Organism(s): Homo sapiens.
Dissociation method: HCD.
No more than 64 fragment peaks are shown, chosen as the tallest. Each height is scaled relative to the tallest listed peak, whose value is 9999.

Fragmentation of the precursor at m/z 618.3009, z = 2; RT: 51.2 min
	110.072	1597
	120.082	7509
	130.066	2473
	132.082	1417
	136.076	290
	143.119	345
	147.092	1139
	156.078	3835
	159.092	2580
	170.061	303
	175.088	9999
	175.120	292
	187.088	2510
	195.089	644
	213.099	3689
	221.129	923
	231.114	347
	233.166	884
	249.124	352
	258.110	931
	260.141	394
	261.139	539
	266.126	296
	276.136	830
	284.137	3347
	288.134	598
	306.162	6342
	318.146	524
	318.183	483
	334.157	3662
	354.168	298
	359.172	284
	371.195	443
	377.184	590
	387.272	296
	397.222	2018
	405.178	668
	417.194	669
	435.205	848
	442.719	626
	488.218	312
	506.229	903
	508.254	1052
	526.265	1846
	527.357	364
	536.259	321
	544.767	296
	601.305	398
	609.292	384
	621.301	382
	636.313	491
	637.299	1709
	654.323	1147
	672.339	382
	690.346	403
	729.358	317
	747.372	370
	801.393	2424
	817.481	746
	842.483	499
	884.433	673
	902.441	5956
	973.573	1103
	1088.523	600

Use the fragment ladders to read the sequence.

A precursor at m/z 618.3009 with charge 2+ means a neutral mass of 1234.587 Da.

y ladder, starting at 19.018 for water plus a proton, read from the C-terminus:
y1 156.078: +137.060 = H
y2 213.099: +57.021 = G
y3 284.137: +71.038 = A
y4 397.222: +113.085 = L/I
y5 526.265: +129.043 = E
y6 654.323: +128.058 = Q
y7 801.393: +147.070 = F
y8 902.441: +101.048 = T
y9 1088.523: +186.082 = W
Between the last y ion and the whole peptide (MH+): 147.07 = F

b ladder from the N-terminus, baseline proton = 1.007:
b2 334.157: +333.150 = perhaps F + W (order unknown)
b3 435.205: +101.048 = T

Match: FWTFQELAGH, calculated mass 1234.577 Da. The masses do not tell L from I, so that choice is not read from the ladders.

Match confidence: very strong
Annotated peaks:
  110.072 Imm-H
  120.082 Imm-F
  156.078 y1
  159.092 Imm-W
  195.089 y2-H2O
  213.099 y2
  221.129 TF-CO internal
  231.114 TF-H2O internal
  249.124 TF internal
  258.110 QE internal
  260.141 WT-CO internal
  266.126 y3-H2O
  276.136 FQ internal
  284.137 y3
  288.134 WT internal
  306.162 a2
  334.157 b2
  359.172 TFQ-H2O internal
  371.195 QEL internal
  377.184 TFQ internal
  397.222 y4
  405.178 FQE internal
  417.194 b3-H2O
  435.205 b3
  442.719 y8-H2O 2+
  506.229 TFQE internal
  508.254 y5-H2O
  526.265 y5
  544.767 y9 2+
  609.292 prec-H2O 2+
  636.313 y6-H2O
  637.299 y6-NH3
  654.323 y6
  801.393 y7
  884.433 y8-H2O
  902.441 y8
  1088.523 y9